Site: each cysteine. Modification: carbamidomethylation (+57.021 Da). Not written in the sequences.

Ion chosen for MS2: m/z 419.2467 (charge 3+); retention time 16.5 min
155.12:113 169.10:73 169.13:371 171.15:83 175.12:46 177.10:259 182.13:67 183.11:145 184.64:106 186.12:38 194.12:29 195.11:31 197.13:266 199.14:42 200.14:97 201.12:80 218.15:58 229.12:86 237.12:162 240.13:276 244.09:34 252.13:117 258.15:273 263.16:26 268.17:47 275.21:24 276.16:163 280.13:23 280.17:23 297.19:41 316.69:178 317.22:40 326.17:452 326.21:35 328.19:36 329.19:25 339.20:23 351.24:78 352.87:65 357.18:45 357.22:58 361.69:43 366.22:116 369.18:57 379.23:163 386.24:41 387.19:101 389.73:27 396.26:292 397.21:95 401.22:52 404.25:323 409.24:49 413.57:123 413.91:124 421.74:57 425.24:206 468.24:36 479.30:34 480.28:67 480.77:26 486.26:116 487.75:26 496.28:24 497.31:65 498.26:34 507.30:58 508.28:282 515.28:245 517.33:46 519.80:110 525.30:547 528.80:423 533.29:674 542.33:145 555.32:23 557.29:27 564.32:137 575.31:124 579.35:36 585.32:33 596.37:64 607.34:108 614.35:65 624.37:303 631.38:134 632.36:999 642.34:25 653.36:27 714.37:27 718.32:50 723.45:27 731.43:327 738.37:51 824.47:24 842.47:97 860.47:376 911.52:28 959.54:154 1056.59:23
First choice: KAPVEVVEKEK
Confidence in the match: 0.99
Modifications: none
Calculated mass: 1254.7184 Da
Precursor mass error: -0.1 ppm
Backbone bonds with an ion: 10 of 10
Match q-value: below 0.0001
Protein match: Valine--tRNA ligase (valS, O67411)
Location: 1133-1143
Precursor neutral mass: 1254.718 Da
Residues the ladder does not order: none
Ion assignments: 169.10 is AP internal, 169.13 is PV-CO internal, 171.15 is VV-CO internal, 182.13 is b2-H2O, 183.11 is b2-NH3, 194.12 is y3-NH3++, 197.13 is PV internal, 199.14 is VV internal, 200.14 is b2, 201.12 is VE-CO internal, 229.12 is VE internal, 258.15 is y2-H2O, 263.16 is b5++, 268.17 is APV internal, 276.16 is y2, 280.17 is b3-NH3, 297.19 is b3, 316.69 is y5++, 326.17 is PVE internal, 328.19 is VEV internal, 352.87 is y9+++, 357.22 is y6-H2O++, 366.22 is y6++, 369.18 is EKE-H2O internal, 379.23 is b4-NH3, 386.24 is y3-H2O, 387.19 is EKE internal, 396.26 is b4, 397.21 is APVE internal, 404.25 is y3, 413.57 is parent-NH3+++, 413.91 is parent-NH3+++ M+1, 421.74 is y7-H2O++, 425.24 is PVEV internal, 480.28 is y8++, 486.26 is VEKE internal, 497.31 is a5, 507.30 is b5-H2O, 508.28 is b5-NH3, 515.28 is y4-H2O, 519.80 is y9-H2O++, 525.30 is b5, 528.80 is y9++, 533.29 is y4, 555.32 is b10++, 564.32 is y10++, 596.37 is a6, 607.34 is b6-NH3, 614.35 is y5-H2O, 624.37 is b6, 632.36 is y5, 731.43 is y6, 842.47 is y7-H2O, 860.47 is y7, 959.54 is y8, 1056.59 is y9

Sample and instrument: The sample analysed here came from Aquifex aeolicus. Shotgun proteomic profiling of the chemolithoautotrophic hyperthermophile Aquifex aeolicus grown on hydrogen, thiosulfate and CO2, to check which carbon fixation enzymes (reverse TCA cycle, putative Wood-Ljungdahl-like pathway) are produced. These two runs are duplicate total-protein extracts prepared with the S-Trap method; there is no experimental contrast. Peptides were generated by digestion with trypsin. Acquired on Q Exactive with HCD.